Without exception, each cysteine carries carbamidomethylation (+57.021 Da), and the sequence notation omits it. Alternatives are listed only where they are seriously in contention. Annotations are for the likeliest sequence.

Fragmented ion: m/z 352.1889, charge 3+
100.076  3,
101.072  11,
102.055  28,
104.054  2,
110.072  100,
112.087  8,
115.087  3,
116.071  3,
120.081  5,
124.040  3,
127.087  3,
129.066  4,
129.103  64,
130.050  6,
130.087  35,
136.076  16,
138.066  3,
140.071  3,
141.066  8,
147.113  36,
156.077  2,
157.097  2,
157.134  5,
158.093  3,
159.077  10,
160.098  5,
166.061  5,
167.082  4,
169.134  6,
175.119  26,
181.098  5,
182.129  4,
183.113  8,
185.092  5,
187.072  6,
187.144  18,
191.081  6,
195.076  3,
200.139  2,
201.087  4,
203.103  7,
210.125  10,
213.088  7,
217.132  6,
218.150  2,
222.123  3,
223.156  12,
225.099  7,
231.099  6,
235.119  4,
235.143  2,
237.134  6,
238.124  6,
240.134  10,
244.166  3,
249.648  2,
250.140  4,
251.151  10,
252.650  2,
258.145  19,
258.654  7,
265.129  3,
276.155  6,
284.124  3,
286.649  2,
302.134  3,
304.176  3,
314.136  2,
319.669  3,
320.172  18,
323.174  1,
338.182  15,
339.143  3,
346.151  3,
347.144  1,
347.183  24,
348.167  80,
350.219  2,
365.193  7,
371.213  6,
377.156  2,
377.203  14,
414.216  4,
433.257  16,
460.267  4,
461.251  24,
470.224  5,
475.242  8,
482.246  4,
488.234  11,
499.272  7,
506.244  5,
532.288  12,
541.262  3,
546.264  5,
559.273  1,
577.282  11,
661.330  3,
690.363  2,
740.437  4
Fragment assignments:
mz,ion
147.113,y1
276.155,y2
377.203,y3
506.244,y4
577.282,y5
690.363,y6
414.216,y7 2+
365.193,b3
129.103,y1-H2O
130.087,y1-NH3
258.145,y2-H2O
488.234,y4-H2O
559.273,y5-H2O
210.125,b2-H2O
347.183,b3-H2O
348.167,b3-NH3
460.267,b4-H2O
461.251,b4-NH3
532.288,b5-NH3
661.330,b6-NH3
101.072,a1
200.139,a2
201.087,internal AE
203.103,internal ET-CO
213.088,internal ET-H2O
223.156,internal HI-CO
231.099,internal ET
237.134,internal VH
251.151,internal HI
284.124,internal AET-H2O
302.134,internal AET
350.219,internal VHI
102.055,Imm-E
110.072,Imm-H
Suggested sequence: QVHIAETEK
Reliability: 0.99
Mass error: -0.6 ppm
Taxon: Neurospora crassa

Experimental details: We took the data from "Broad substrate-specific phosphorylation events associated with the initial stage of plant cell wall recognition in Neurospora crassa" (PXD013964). Sample from Neurospora crassa. Conditions of this sample: strain: FGSC 2489; genotype: wild type; medium: Vogel's salts, pre-grown on 2% sucrose; treatment: D-galacturonic acid + L-rhamnose; dose: 1 mM each; time: 2 minute. The protein sample was treated with trypsin for digestion. For these measurements the instrument was Q Exactive.